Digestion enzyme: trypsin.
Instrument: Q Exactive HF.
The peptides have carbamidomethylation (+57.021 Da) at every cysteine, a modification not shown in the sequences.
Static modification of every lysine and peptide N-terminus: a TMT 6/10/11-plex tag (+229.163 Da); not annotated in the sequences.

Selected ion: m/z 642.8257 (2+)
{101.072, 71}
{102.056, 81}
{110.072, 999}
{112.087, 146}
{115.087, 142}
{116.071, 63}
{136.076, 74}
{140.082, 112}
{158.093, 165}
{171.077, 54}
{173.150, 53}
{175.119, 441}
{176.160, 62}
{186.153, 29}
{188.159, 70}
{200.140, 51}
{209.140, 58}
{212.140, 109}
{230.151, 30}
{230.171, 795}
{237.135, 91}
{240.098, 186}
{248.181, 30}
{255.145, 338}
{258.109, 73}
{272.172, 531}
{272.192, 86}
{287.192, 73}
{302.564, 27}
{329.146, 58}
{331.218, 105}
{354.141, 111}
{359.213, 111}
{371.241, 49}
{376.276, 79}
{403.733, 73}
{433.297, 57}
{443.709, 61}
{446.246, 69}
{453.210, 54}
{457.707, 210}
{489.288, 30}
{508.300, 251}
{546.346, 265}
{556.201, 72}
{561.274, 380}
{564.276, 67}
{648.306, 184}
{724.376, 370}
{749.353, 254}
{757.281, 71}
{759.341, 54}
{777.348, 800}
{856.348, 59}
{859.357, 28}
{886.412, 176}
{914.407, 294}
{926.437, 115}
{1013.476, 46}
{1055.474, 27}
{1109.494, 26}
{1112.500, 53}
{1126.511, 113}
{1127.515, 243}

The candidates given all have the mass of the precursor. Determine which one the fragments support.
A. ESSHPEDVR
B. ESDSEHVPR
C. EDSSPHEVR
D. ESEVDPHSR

Best fit: B

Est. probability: 99%
Fragment ions:
* 102.056 = immonium E
* 110.072 = immonium H
* 112.087 = immonium R-NH3
* 158.093 = y1-NH3
* 175.119 = y1
* 209.140 = int HV-CO
* 230.171 = whole tag
* 237.135 = int HV
* 255.145 = y2-NH3
* 272.172 = y2
* 331.218 = a1
* 354.141 = int SEH
* 359.213 = b1
* 371.241 = y3
* 446.246 = b2
* 453.210 = int SEHV
* 457.707 = b6^2
* 508.300 = y4
* 561.274 = b3
* 648.306 = b4
* 724.376 = y6
* 749.353 = a5
* 759.341 = b5-H2O
* 777.348 = b5
* 886.412 = a6
* 914.407 = b6
* 926.437 = y8
* 1013.476 = b7